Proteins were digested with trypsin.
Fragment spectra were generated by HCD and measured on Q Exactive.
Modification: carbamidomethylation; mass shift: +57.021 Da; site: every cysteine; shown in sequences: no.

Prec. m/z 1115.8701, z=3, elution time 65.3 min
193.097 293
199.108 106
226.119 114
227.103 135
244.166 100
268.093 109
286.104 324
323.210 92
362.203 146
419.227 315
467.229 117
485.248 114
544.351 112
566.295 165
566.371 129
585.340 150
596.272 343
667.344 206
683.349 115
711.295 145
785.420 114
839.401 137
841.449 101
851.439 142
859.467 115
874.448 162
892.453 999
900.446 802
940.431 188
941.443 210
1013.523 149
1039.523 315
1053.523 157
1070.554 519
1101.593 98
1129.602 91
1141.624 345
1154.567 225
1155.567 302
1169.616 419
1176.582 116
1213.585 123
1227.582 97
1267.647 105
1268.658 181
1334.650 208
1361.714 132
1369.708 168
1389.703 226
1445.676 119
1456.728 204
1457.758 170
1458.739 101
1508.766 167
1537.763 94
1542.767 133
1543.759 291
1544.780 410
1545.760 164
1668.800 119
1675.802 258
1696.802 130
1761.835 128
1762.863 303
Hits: unknown
Observed mass: 3344.588 Da